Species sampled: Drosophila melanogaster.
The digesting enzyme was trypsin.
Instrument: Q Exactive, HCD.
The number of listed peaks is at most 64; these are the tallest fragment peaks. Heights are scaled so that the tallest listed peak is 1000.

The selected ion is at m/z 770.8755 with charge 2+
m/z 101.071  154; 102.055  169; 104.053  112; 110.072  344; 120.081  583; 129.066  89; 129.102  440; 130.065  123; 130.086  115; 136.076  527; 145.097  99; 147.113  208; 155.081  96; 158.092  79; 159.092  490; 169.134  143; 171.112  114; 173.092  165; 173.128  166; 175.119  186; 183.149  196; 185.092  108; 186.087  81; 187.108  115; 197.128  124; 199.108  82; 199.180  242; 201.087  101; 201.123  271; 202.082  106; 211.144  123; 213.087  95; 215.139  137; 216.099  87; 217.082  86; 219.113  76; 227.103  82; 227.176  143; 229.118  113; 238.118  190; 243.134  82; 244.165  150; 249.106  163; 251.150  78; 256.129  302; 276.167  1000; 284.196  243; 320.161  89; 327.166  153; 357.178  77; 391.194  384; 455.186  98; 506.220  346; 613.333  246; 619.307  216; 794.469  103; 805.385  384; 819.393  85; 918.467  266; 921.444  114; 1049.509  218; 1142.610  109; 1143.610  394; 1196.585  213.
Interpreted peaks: y1 +R = 175.119 | y2 +T = 276.167 | y3 +D = 391.194 | y4 +N[Deamidated] = 506.220 | y5 +L = 619.307 | y6 +W = 805.385 | y7 +L = 918.467 | y8 +M = 1049.509 | y9 +F = 1196.585 | b2 +AT = 173.092 | y1-NH3 = 158.092 | b2-H2O = 155.081 | b3-H2O = 256.129 | b4-H2O = 327.166 | a2 = 145.097 | int. LN[Deamidated]-CO = 201.123 | int. DT = 217.082 | int. AF = 219.113 | int. LN[Deamidated] = 229.118 | int. TAF = 320.161 | immonium M = 104.053 | immonium F = 120.081 | immonium W = 159.092
Likeliest peptide: ATTAFMLWLN[Deamidated]DTR
Certainty: 99%
Matched intensity: 48%
Cleavages seen: 10 of 12
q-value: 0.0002
Protein: FACT complex subunit Ssrp1 (Ssrp, Q05344)
Protein positions: 558-570
Species: Drosophila melanogaster
Observed mass: 1539.736 Da